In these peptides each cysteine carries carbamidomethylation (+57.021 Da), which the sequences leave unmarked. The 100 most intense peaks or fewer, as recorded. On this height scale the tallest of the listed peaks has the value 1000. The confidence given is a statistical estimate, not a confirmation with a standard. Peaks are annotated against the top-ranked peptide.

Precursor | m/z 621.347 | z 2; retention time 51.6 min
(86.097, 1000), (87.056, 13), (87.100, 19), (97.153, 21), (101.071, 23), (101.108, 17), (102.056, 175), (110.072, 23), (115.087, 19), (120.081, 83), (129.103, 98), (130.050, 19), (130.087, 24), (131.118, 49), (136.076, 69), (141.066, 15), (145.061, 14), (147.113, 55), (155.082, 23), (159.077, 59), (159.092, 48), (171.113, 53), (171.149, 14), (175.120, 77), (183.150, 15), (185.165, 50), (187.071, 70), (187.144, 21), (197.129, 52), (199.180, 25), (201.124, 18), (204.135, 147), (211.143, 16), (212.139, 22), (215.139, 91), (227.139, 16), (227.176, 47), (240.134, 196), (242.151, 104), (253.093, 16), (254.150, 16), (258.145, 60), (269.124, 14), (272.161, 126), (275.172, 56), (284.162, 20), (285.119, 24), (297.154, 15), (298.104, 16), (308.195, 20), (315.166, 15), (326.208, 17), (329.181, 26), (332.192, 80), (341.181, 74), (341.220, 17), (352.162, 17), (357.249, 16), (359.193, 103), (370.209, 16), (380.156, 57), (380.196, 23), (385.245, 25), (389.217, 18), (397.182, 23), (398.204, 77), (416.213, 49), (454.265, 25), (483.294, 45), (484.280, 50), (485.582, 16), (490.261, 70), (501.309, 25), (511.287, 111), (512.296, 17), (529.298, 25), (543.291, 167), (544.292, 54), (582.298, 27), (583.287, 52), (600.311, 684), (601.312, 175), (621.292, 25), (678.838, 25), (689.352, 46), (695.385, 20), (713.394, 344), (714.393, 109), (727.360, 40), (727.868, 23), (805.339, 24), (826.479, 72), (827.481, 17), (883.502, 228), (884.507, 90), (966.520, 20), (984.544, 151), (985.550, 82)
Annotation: 86.097 = Imm-L/I | 600.311 = y7 | 713.394 = y8 | 883.502 = y10 | 240.134 = b3-H2O | 601.312 = y7 M+1 | 543.291 = y6 | 984.544 = y11 | 204.135 = y2 | 272.161 = internal-ITG | 511.287 = b6-H2O | 714.393 = y8 M+1 | 359.193 = b4 | 129.103 = y1-H2O | 215.139 = internal-IT | 884.507 = y10 M+1 | 985.550 = y11 M+1 | 332.192 = y4 | 398.204 = b5-H2O | 341.181 = b4-H2O | 826.479 = y9 | 258.145 = b3 | 159.077 = internal-TG | 275.172 = y3 | 147.113 = y1 | 544.292 = y6 M+1 | 171.113 = internal-GL | 583.287 = y7-NH3 | 197.129 = internal-IT-H2O | 416.213 = b5 | 227.176 = internal-LI | 199.180 = internal-LI-CO | 385.245 = internal-ITGL | 529.298 = b6 | 130.087 = y1-NH3 | 155.082 = internal-GP | 397.182 = internal-PNGAG | 187.144 = internal-IT-CO | 87.100 = Imm-L/I M+1 | 201.124 = internal-SI | 341.220 = internal-GLIG | 101.108 = Imm-K | 827.481 = y9 M+1 | 254.150 = internal-ITG-H2O | 141.066 = internal-TG-H2O | 315.166 = y4-NH3 | 145.061 = b2 | 269.124 = internal-GPN | 87.056 = Imm-N
First choice: GSITGLIGPNGAGK (high)
Mods: none
Molecular formula: C53H92N16O18
Theoretical neutral mass: 1240.6776 Da
Explained intensity: 75%
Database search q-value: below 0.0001
Order not fixed by the main ion series: G1-S2, P9-N10

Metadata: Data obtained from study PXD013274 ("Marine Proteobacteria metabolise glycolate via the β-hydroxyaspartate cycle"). Organism of origin: Paracoccus denitrificans PD1222. The study asks how marine Proteobacteria assimilate glyoxylate derived from glycolate, and proposes the β-hydroxyaspartate cycle. The proteome of Paracoccus denitrificans grown on glycolate was compared with growth on succinate, with four replicate cultures per carbon source. Recorded for this sample: strain: PD1222; material: cells; time: mid-exponential phase; extract: SDS lysate, tryptic peptides (SP3). The protein sample was treated with trypsin for digestion. Mass spectrometer: Q Exactive.